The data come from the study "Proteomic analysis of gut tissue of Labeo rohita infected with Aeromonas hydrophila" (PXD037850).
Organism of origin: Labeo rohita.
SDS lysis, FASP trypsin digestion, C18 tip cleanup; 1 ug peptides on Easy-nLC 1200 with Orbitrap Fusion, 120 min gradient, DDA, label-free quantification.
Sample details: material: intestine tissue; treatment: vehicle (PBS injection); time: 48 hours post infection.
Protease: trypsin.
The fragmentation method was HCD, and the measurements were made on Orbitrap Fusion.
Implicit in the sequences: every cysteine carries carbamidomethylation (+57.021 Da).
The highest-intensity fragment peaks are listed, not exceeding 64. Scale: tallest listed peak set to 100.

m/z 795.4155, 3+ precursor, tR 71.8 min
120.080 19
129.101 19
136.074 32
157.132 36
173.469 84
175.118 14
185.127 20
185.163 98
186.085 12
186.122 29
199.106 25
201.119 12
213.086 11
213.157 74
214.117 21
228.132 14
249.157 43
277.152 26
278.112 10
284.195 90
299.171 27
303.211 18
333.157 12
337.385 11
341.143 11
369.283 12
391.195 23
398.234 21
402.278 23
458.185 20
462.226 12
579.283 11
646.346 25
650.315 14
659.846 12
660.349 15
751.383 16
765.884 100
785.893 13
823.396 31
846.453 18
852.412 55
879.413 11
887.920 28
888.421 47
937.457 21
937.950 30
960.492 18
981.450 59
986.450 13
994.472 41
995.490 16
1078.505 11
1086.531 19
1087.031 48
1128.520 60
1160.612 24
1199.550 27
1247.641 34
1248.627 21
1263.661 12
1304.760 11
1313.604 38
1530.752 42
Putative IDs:
* VIAINVEDPDASSLNSIEDVRK	99%
PTMs: none | Chemical formula: C101H170N28O38 | Theoretical neutral mass: 2383.2231 Da | Share of listed intensity explained: 51% | Observed mass: 2383.225 Da
Annotated peaks: 129.101: y1-H2O | 185.163: a2 | 213.157: b2 | 284.195: b3 | 299.171: internal-AIN | 303.211: y2 | 398.234: internal-AINV | 402.278: y3 | 458.185: internal-NVED | 646.346: y5 | 659.846: y12 2+ | 660.349: y12 2+ isotope | 765.884: y14 2+ | 823.396: y15 2+ | 846.453: y7 | 879.413: y16-NH3 2+ | 887.920: y16 2+ | 888.421: y16 2+ isotope | 937.457: y17 2+ | 960.492: y8 | 994.472: y18 2+ | 1086.531: y20 2+ | 1087.031: y20 2+ isotope | 1160.612: y10 | 1247.641: y11 | 1530.752: y14
Further peaks fit a co-eluting peptide: IYNAFETTAEQFR, charge 2, m/z 795.39; its peaks: 175.118: y1 | 277.152: b2 | 391.195: b3 | 579.283: y4 | 650.315: y5 | 852.412: y7 | 981.450: y8 | 1128.520: y9 | 1199.550: y10 | 1313.604: y11